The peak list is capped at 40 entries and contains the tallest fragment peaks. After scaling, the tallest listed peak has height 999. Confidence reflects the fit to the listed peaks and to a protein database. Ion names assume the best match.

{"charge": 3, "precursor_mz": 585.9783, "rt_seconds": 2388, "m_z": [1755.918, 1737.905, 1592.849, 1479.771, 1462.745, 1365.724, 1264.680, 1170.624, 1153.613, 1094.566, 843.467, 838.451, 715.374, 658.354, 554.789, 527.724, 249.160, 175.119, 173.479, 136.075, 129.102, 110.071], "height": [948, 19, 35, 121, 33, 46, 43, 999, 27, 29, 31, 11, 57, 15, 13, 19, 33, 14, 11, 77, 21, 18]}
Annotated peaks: 175.119 = y1 +R; 658.354 = y6; 715.374 = y7 +G; 843.467 = y8 +K; 1094.566 = y11 +GGH; 1264.680 = y13 +GI; 1365.724 = y14 +T; 1479.771 = y15 +N; 1592.849 = y16 +L; 1462.745 = y15-NH3; 249.160 = a2; 1755.918 = precursor; 110.071 = immonium H; 136.075 = immonium Y
ID: YLNTGIGGHKGPSLADR
Conf.: near certain, 99%
Next best: none close
Mods: none
Chemical formula: C76H122N24O24
Monoisotopic mass: 1754.9064 Da
Mass error: +3.8 ppm
Matched intensity: 57%
Bond coverage: 9 of 16
Taxon: Homo sapiens
Neutral mass: 1754.913 Da
Order not fixed by the main ion series: G5-I6, G7-H9, P12-D16

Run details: The sample analysed here came from Homo sapiens. Sample preparation did not include digestion with a protease. Acquisition was done on Orbitrap Fusion.